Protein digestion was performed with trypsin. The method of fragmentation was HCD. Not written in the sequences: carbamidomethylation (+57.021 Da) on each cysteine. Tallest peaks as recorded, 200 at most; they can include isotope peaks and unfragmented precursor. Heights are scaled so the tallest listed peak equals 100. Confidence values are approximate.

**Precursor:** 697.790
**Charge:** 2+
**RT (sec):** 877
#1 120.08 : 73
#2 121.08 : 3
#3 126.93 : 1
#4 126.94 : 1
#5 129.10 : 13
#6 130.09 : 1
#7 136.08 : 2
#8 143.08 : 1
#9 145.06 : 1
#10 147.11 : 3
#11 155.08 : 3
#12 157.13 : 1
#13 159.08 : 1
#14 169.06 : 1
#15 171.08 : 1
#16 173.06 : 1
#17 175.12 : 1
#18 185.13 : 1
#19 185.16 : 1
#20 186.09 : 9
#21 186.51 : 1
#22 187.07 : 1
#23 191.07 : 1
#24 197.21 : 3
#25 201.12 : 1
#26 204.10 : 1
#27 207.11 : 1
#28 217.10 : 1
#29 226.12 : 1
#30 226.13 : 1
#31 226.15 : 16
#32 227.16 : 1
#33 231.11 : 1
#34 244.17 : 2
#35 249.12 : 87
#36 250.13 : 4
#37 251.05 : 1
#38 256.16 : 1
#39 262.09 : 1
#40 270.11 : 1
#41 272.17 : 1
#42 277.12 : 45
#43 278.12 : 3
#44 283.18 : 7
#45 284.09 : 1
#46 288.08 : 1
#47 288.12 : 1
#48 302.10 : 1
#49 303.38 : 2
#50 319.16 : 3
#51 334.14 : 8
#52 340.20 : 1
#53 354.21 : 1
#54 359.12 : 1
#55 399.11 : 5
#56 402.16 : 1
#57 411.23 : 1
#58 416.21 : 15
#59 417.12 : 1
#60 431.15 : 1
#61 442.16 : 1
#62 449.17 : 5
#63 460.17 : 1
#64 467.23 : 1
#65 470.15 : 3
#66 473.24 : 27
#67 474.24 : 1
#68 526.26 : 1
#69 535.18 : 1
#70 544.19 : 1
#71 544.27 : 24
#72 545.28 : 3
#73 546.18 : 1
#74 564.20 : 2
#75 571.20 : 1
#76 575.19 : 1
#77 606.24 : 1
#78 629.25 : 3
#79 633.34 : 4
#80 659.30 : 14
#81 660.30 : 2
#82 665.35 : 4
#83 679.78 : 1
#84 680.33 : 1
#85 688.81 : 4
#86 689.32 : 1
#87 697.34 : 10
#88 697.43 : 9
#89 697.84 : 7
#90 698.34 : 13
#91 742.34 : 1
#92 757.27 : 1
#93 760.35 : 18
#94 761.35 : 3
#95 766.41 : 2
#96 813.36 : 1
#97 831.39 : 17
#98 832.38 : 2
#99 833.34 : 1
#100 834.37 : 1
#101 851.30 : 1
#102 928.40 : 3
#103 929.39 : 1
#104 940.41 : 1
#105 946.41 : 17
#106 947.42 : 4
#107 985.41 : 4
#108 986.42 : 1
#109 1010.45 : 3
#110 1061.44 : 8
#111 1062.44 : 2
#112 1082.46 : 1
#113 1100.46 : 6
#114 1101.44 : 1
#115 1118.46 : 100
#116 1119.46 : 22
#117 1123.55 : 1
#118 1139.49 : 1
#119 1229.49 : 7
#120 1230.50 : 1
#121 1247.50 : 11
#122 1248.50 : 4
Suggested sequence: FEGDDATDAGPKGD, 99%
Modified residues: none | Chemical formula: C57H83N15O26 | Calculated monoisotopic mass: 1393.5634 Da | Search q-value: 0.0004
What each peak is:
mz,ion
120.08,immonium F
121.08,immonium F isotope
155.08,internal GP
159.08,internal EG-CO
169.06,internal EG-H2O
173.06,y2-H2O+
187.07,internal EG
191.07,y2+
226.12,internal AGP
226.15,internal PK
227.16,internal PK isotope
249.12,a2+
250.13,a2+ isotope
270.11,internal DAT-H2O
277.12,b2+
278.12,b2+ isotope
283.18,internal GPK
284.09,internal EGD-H2O
288.08,internal GDD
288.12,internal DAT
302.10,internal EGD
319.16,y3+
334.14,b3+
340.20,internal GPKG
354.21,internal AGPK
359.12,internal GDDA
416.21,y4+
417.12,internal EGDD
431.15,b4-H2O+
449.17,b4+
473.24,y5+
474.24,y5+ isotope
526.26,y6-H2O+
544.27,y6+
545.28,y6+ isotope
546.18,b5-H2O+
564.20,b5+
659.30,y7+
660.30,y7+ isotope
742.34,y8-H2O+
760.35,y8+
761.35,y8+ isotope
831.39,y9+
832.38,y9+ isotope
851.30,b8+
928.40,y10-H2O+
929.39,y10-H2O+ isotope
946.41,y10+
947.42,y10+ isotope
1061.44,y11+
1062.44,y11+ isotope
1118.46,y12+
1119.46,y12+ isotope
1229.49,y13-H2O+
1230.50,y13-H2O+ isotope
1247.50,y13+
1248.50,y13+ isotope